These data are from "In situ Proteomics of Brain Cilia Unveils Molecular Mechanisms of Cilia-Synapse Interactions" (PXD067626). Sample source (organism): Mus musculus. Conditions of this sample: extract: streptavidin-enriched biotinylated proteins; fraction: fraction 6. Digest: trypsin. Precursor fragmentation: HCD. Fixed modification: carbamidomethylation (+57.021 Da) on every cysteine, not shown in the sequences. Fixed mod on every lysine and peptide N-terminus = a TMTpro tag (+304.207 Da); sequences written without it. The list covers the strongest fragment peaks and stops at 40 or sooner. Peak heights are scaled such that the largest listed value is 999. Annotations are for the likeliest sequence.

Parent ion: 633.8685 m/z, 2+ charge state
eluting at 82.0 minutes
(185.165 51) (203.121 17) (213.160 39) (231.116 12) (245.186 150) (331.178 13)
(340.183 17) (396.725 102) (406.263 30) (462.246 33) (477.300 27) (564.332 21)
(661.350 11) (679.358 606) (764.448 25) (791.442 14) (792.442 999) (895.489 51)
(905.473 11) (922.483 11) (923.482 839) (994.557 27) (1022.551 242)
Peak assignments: 245.186 y2 +LL | 406.263 b1 +T | 477.300 b2 +A | 564.332 b3 +S | 679.358 b4 +D | 792.442 b5 +L | 923.482 b6 +M | 1022.551 b7 +V | 661.350 b4-18 | 905.473 b6-18 | 764.448 a5 | 895.489 a6 | 994.557 a7 | 185.165 int. VL-28 | 203.121 int. MV-28 | 213.160 int. VL | 231.116 int. MV
Sequence: TASDLMVLL
Assignment confidence: 99%
Alternative assignments: none in contention
PTMs: only the fixed ones
Theoretical neutral mass: 1265.7226 Da
Matched intensity: 94%
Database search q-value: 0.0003